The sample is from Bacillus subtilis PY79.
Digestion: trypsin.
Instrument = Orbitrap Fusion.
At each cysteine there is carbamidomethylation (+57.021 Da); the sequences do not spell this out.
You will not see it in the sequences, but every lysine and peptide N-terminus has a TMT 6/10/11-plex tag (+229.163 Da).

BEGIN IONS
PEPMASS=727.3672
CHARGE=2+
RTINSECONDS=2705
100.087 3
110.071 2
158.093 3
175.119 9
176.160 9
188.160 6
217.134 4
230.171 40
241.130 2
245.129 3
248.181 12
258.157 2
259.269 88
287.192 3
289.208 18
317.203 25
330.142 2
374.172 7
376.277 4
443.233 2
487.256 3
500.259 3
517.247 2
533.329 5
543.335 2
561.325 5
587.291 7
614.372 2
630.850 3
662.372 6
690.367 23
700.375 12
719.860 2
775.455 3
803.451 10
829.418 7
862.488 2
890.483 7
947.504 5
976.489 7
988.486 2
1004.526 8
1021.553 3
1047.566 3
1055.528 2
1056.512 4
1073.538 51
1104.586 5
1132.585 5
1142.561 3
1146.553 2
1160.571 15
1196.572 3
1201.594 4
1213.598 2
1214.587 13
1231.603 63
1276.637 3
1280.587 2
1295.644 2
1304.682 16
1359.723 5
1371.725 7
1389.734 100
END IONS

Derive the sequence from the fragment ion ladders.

The precursor appears at m/z 727.3672 with charge 2+; its neutral mass is 1452.720 Da.

The b ladder begins at 1.007 (a proton) and is read from the N-terminus:
b1 317.203: +316.196 = S with the terminal +229.16
b3 561.325: +244.122 = a gap consistent with F + P, or L/I + M
b4 690.367: +129.042 = E
b5 803.451: +113.084 = L/I
b6 890.483: +87.032 = S
b7 947.504: +57.021 = G
b8 1004.526: +57.022 = G
b9 1132.585: +128.059 = Q
Step from the final b ion to the whole peptide (MH+ - H2O): 303.13 = a gap consistent with M(+15.99) + R

Together the steps give S[244.122 Da]ELSGGQ[303.13 Da], with each open stretch written as its mass. Read L as L or I.

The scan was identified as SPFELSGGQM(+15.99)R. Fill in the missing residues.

244.122: PF, 244.121 by calculation
303.13: M(+15.99)R, 303.137 by calculation
Total: 1452.723 Da calculated, 1452.720 Da from the precursor.

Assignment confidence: firm
Peak identities: 158.093 -> y(1)-NH3+, 175.119 -> y(1)+, 230.171 -> tag ion, 258.157 -> y(2)-CH4SO+, 289.208 -> a(1)+, 317.203 -> b(1)+, 500.259 -> y(5)-CH4SO+, 533.329 -> a(3)+, 561.325 -> b(3)+, 587.291 -> y(6)-CH4SO+, 662.372 -> a(4)+, 690.367 -> b(4)+, 700.375 -> y(7)-CH4SO+, 775.455 -> a(5)+, 803.451 -> b(5)+, 829.418 -> y(8)-CH4SO+, 862.488 -> a(6)+, 890.483 -> b(6)+, 947.504 -> b(7)+, 976.489 -> y(9)-CH4SO+, 1004.526 -> b(8)+, 1073.538 -> y(10)-CH4SO+, 1104.586 -> a(9)+, 1132.585 -> b(9)+